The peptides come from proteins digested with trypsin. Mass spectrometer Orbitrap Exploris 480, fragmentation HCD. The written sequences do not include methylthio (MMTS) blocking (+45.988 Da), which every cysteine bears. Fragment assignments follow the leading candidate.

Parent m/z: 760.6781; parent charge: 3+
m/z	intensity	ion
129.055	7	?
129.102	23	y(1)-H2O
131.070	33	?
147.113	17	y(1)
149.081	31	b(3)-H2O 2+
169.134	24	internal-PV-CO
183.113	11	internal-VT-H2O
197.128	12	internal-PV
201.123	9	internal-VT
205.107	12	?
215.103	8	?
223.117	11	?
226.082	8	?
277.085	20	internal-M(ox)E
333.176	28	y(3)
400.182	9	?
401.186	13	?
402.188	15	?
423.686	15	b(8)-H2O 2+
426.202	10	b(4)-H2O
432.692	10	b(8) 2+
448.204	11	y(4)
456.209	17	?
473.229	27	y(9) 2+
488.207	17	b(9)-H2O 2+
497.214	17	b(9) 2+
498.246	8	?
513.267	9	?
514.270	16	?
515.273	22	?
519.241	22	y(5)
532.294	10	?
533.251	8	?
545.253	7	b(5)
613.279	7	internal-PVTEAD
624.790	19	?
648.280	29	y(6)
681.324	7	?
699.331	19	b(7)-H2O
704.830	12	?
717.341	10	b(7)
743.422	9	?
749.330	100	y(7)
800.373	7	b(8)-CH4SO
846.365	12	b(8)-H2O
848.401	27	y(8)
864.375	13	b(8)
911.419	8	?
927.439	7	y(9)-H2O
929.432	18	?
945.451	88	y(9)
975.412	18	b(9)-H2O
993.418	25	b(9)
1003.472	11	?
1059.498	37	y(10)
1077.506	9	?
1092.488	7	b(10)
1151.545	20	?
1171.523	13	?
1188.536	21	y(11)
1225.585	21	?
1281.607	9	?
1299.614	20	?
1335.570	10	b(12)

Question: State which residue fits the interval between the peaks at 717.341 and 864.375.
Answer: The difference is 147.034, which corresponds to methionine (M) with oxidation, residue mass 147.035.

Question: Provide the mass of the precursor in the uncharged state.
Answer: Take the m/z, subtract 1.00728, multiply what remains by 3, and you get 2279.012 Da.

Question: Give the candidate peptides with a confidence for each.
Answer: EGKETTAM(ox)EVENPVTEADGEK [99%]